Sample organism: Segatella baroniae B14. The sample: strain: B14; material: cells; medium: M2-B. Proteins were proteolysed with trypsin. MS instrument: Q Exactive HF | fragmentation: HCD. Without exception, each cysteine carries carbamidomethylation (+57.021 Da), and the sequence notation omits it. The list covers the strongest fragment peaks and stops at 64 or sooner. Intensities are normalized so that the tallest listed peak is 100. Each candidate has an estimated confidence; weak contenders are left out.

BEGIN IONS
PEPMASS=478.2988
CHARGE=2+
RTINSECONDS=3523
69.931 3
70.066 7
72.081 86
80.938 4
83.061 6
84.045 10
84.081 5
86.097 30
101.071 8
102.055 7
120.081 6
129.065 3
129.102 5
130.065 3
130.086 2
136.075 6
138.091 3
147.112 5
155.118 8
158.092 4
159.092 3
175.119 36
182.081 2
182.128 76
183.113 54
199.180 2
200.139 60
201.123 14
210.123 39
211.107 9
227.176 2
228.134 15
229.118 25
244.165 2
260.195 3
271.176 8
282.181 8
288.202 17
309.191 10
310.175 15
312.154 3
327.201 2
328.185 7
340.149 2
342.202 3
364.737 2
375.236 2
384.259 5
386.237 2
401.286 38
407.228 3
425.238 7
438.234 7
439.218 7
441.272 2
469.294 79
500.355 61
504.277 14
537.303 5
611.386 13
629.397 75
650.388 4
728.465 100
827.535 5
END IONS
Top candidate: QVVEVLLR
Assignment confidence: 0.99
Alternative assignments: none in contention
Mods: none; Formula: C43H78N12O12; Calculated monoisotopic mass: 954.5862 Da; Mass error: -3.3 ppm; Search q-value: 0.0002
Peak identities: [(72.081, "imm(V)"), (84.045, "imm(E-H2O)"), (86.097, "imm(L/I)"), (101.071, "a(1)"), (102.055, "imm(E)"), (158.092, "y(1)-NH3"), (175.119, "y(1)"), (199.180, "internal LL-CO"), (200.139, "a(2)"), (201.123, "internal VE-CO"), (210.123, "b(2)-H2O"), (211.107, "b(2)-NH3"), (227.176, "internal LL"), (228.134, "b(2)"), (229.118, "internal VE"), (271.176, "y(2)-NH3"), (288.202, "y(2)"), (309.191, "b(3)-H2O"), (310.175, "b(3)-NH3"), (327.201, "b(3)"), (328.185, "internal VVE"), (342.202, "internal EVL"), (364.737, "y(6)^2"), (384.259, "y(3)-NH3"), (401.286, "y(3)"), (438.234, "b(4)-H2O"), (439.218, "b(4)-NH3"), (441.272, "internal VEVL"), (469.294, "precursor-H2O^2"), (500.355, "y(4)"), (537.303, "b(5)-H2O"), (611.386, "y(5)-H2O"), (629.397, "y(5)"), (650.388, "b(6)-H2O"), (728.465, "y(6)"), (827.535, "y(7)")]